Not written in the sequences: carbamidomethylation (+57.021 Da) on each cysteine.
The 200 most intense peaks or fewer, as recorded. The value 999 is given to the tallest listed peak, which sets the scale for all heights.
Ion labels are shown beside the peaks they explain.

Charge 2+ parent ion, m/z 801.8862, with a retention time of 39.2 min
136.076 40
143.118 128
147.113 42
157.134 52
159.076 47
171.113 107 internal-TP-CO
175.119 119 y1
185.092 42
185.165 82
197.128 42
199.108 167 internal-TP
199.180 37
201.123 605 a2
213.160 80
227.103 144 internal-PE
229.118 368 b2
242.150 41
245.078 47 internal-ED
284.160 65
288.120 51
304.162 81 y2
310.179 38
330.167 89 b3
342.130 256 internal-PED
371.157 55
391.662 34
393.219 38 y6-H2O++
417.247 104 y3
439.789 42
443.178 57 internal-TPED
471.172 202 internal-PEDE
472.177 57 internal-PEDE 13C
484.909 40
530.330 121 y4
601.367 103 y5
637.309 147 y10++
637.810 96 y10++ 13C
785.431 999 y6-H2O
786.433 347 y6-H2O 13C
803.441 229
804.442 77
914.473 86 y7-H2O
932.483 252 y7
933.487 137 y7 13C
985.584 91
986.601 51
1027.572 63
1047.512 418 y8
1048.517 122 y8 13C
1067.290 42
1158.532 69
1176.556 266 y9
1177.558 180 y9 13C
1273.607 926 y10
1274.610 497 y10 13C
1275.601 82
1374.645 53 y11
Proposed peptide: DLTPEDEW[Oxidation]ALLER [75%]
Measured neutral mass: 1601.758 Da

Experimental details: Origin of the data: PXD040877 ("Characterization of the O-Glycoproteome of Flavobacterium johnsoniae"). Source organism: Flavobacterium johnsoniae UW101. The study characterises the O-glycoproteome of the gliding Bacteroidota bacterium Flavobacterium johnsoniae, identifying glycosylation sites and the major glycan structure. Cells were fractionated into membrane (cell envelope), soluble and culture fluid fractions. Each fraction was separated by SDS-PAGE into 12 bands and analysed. Recorded for this sample: strain: UW101; extract: SDS-PAGE gel bands, trypsin digest. Protease: trypsin. Instrument of acquisition: Orbitrap Fusion Lumos.